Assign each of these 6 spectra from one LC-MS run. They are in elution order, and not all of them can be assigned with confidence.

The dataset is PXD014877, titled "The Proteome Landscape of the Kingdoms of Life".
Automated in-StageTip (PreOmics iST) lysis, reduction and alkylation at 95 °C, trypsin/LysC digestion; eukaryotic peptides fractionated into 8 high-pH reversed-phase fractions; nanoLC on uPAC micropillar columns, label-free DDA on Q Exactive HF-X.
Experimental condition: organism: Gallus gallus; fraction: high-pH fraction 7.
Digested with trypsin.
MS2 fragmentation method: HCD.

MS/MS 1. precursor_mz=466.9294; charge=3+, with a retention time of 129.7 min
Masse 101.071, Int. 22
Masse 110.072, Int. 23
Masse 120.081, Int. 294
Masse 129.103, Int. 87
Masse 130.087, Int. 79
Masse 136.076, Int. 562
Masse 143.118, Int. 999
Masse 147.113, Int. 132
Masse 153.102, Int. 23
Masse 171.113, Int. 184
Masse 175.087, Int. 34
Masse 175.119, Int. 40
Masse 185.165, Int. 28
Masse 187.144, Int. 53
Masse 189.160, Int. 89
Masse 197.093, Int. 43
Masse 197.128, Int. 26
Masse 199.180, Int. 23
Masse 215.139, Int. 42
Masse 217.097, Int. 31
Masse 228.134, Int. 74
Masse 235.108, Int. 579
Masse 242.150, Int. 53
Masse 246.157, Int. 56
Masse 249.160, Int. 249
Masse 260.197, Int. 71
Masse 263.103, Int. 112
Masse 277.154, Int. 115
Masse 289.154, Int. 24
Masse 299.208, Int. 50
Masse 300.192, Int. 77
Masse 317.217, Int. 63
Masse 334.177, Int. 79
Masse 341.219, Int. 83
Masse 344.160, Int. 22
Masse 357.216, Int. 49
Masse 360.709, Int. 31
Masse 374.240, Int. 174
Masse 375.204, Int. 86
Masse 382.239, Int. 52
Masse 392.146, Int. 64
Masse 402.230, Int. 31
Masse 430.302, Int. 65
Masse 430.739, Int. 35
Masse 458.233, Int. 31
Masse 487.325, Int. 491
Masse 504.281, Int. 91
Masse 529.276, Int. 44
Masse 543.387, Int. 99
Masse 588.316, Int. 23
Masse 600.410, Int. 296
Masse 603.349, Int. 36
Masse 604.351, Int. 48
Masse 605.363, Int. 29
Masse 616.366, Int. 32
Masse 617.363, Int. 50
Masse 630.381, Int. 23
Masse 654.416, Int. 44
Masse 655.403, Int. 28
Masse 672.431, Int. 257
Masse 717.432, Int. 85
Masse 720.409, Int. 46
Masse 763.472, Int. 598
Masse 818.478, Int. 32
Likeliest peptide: LQLQEDELAVLK
Assignment confidence: 0.75
Measured neutral mass: 1397.766 Da
What each peak is:
672.431: y6
147.113: y1
543.387: y5
129.103: y1-H2O
130.087: y1-NH3
260.197: y2
430.302: y4
242.150: b2
654.416: y6-H2O
655.403: y6-NH3
101.071: immonium Q

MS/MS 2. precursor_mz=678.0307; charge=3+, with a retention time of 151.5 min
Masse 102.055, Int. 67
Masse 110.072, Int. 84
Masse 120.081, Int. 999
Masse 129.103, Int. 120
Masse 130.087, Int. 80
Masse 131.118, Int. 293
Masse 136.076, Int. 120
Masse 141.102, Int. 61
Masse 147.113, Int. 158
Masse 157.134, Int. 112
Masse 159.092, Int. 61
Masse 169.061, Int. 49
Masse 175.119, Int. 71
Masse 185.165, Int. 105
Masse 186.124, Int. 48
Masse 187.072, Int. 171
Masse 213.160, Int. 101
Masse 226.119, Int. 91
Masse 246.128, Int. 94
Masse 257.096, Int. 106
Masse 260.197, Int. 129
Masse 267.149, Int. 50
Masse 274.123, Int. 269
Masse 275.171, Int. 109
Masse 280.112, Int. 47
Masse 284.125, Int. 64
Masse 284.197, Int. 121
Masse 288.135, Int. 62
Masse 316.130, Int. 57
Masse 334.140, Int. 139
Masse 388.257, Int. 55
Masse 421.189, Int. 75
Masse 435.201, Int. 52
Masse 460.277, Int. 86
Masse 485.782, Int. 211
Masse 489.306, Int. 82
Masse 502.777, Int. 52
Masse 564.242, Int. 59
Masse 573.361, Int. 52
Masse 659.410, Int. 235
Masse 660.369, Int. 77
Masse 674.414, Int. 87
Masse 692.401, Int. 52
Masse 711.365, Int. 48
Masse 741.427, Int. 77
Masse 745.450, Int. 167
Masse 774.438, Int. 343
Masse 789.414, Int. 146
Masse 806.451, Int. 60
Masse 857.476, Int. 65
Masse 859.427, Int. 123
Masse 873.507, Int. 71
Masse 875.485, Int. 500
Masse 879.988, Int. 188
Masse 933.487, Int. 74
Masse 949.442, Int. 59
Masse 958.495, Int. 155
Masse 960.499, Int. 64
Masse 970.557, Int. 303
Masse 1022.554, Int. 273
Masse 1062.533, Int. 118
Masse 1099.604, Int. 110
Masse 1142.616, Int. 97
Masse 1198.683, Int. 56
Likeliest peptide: LC[Carbamidomethyl]FLDK[Carbamidomethyl]VEPQATIAEIK
Assignment confidence: 0.75
Measured neutral mass: 2031.070 Da
What each peak is:
120.081: immonium F
970.557: y9
274.123: b2
485.782: y9²⁺
879.988: y15²⁺
745.450: y7
147.113: y1
260.197: y2
129.103: y1-H2O
1062.533: b8
1099.604: y10
246.128: a2
226.119: int(PQ)
674.414: y6
460.277: y4
130.087: y1-NH3
421.189: b3
933.487: b7
873.507: y8
102.055: immonium E
806.451: y14²⁺
573.361: y5
692.401: y12²⁺

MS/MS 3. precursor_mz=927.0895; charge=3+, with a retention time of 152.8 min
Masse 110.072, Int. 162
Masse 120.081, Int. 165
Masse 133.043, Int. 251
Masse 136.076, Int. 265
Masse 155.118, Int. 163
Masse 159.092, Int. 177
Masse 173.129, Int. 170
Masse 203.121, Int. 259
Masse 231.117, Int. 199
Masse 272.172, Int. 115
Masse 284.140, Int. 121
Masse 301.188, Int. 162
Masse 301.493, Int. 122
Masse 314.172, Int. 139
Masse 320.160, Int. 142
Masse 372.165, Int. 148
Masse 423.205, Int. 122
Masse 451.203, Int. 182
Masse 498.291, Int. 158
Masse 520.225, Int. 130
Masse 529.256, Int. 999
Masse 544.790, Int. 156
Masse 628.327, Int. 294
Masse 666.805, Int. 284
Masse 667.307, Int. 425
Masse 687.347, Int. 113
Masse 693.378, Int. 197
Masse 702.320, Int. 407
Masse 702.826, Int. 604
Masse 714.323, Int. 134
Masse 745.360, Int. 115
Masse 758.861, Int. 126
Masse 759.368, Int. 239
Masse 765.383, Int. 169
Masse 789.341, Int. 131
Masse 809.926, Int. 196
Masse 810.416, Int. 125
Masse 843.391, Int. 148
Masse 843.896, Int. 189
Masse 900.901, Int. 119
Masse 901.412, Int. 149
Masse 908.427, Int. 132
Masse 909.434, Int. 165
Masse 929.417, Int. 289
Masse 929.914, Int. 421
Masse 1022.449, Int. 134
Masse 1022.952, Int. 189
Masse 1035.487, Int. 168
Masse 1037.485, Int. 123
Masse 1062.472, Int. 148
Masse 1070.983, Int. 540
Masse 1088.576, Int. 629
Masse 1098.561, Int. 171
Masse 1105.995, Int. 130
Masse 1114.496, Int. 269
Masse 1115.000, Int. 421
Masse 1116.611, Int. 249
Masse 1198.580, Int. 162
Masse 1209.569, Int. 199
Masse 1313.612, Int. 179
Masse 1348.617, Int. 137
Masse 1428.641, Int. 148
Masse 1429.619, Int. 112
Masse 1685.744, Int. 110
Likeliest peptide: VMYGVSPWGDGSIDFENSAHVPC[Carbamidomethyl]PR with an M+2 precursor
Assignment confidence: 0.99
Modified residues: carbamidomethylation on C23
Formula: C122H177N33O38S2
Measured neutral mass: 2778.247 Da (M+2 peak)
What each peak is:
529.256: y4
1070.983: y19²⁺
929.914: y17²⁺+i
1115.000: y20²⁺+i
628.327: y5
929.417: y17²⁺
1114.496: y20²⁺
136.076: immonium Y
203.121: a2
133.043: immonium C(cam)
231.117: b2
1022.952: y18²⁺+i
843.896: y15²⁺+i
451.203: b4
1313.612: y11
159.092: immonium W
765.383: y6
120.081: immonium F
110.072: immonium H
1428.641: y12
1062.472: y19-NH3²⁺
843.391: y15²⁺
320.160: int(YGV)
1022.449: y18²⁺
1105.995: y20-NH3²⁺
1037.485: y9
423.205: a4
900.901: y16²⁺
272.172: y2

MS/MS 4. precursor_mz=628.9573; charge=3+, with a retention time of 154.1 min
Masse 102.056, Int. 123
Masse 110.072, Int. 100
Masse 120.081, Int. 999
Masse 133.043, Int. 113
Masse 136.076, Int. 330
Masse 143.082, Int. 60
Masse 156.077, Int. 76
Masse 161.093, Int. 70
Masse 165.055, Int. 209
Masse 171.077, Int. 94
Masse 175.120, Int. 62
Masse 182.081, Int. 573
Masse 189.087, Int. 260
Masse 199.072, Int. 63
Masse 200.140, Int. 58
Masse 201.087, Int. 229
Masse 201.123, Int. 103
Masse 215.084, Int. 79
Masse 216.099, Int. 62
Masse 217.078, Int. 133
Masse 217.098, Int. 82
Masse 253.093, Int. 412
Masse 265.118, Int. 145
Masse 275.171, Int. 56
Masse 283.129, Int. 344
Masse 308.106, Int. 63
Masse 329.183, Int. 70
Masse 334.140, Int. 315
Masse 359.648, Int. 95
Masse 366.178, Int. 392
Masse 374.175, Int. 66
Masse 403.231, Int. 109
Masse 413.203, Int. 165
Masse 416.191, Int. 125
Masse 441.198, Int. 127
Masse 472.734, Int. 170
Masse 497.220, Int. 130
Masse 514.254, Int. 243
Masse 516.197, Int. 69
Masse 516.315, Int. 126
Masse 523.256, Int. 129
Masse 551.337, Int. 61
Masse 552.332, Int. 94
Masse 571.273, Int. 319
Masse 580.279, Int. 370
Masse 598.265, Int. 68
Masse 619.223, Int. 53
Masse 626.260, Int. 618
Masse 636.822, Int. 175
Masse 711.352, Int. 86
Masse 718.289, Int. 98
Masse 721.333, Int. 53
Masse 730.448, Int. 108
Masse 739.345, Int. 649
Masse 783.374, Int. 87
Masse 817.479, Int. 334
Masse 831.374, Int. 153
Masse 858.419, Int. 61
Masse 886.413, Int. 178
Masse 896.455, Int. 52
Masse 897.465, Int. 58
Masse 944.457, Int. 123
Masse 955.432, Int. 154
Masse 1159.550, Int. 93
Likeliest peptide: NHDHDVLLTNIFC[Carbamidomethyl]SEA
Assignment confidence: 0.80
Measured neutral mass: 1883.850 Da
What each peak is:
120.081: immonium F
580.279: b10²⁺
571.273: b10-H2O²⁺
514.254: b9-H2O²⁺
201.087: y2-H2O
636.822: b11²⁺
472.734: b8²⁺
831.374: b7
523.256: b9²⁺
416.191: b7²⁺
944.457: b8
102.056: immonium E
133.043: immonium C(cam)
110.072: immonium H
718.289: b6
359.648: b6²⁺
1159.550: b10
329.183: int(LTN)
619.223: b5

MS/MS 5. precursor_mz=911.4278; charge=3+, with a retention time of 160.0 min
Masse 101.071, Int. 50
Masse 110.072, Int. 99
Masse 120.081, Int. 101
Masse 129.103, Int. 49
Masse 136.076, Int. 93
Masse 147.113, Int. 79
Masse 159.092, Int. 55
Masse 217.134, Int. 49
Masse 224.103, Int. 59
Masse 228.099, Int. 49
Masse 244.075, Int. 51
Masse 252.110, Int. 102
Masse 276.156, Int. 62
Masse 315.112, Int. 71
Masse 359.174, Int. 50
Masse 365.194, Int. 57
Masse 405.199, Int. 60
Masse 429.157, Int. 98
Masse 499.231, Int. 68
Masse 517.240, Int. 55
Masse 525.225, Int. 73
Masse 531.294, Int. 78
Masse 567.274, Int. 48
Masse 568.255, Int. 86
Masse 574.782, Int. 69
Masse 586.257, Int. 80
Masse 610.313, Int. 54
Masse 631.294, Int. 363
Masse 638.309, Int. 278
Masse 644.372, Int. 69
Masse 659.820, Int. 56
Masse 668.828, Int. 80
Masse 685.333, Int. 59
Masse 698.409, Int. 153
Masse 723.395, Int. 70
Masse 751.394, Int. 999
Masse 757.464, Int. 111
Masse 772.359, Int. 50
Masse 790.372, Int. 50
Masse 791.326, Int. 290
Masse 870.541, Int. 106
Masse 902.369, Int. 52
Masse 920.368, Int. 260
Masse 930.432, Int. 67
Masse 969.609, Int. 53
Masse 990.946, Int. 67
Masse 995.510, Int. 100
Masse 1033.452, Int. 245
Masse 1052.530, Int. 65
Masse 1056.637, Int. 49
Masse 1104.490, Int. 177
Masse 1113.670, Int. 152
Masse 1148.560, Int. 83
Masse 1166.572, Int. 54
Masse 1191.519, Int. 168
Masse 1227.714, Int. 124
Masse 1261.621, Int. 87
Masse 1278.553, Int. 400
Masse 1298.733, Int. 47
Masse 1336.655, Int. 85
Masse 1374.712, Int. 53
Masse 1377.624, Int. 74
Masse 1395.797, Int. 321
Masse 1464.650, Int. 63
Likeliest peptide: HNLC[Carbamidomethyl]IIPFGGGTSVSSALEC[Carbamidomethyl]PEEEK with an M+1 precursor
Assignment confidence: 0.99
Modified residues: carbamidomethylation on C4 and carbamidomethylation on C20
Formula: C116H183N31O41S2
Measured neutral mass: 2731.262 Da (M+1 peak)
What each peak is:
751.394: b6
1278.553: y11
631.294: y5
791.326: y6
638.309: b5
920.368: y7
1033.452: y8
1104.490: y9
1191.519: y10
252.110: b2
120.081: immonium F
995.510: b8
110.072: immonium H
1336.655: b13-H2O
1148.560: b11-H2O
668.828: b13-H2O²⁺
147.113: y1
1377.624: y12
525.225: b4
723.395: a6
990.946: y19²⁺
1052.530: b9
1464.650: y13
276.156: y2
405.199: y3
365.194: b3
517.240: int(PFGGGT)
1166.572: b11
610.313: a5
359.174: int(PFGG)
129.103: y1-H2O

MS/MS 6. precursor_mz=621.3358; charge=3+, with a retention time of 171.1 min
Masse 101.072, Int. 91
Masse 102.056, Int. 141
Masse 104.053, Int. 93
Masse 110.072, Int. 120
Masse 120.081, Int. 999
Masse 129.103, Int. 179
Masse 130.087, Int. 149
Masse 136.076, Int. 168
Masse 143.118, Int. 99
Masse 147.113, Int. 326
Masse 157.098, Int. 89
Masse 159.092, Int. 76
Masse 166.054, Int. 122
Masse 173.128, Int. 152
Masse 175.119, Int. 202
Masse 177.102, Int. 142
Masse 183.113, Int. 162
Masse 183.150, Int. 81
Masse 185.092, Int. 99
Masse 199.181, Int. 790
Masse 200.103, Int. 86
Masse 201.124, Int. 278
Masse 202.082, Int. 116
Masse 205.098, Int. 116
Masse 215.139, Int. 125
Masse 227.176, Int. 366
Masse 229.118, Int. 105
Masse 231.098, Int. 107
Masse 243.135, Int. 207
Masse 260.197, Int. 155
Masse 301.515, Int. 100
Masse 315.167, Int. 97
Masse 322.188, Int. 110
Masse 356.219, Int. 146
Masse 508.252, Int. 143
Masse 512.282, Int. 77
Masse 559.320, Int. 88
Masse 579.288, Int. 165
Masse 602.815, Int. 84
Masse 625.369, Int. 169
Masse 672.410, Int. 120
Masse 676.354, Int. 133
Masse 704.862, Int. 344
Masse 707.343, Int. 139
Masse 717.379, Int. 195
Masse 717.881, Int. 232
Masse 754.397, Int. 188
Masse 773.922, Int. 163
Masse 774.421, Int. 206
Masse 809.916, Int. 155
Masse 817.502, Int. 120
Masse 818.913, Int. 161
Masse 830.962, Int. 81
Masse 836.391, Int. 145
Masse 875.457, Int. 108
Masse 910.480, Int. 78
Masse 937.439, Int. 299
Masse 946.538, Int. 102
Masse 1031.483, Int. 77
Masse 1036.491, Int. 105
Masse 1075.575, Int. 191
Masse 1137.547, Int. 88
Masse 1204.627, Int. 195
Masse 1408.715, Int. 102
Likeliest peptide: QAAVAALVTVTEQAGEFR with an M+1 precursor
Assignment confidence: 0.98
Modified residues: none
Formula: C81H133N23O27
Measured neutral mass: 1860.986 Da (M+1 peak)
What each peak is:
120.081: immonium F
937.439: y8
175.119: y1
625.369: b7
579.288: y5
836.391: y7
508.252: y4
102.056: immonium E
707.343: y6
322.188: y2
101.072: a1
1137.547: y10
200.103: b2
512.282: b6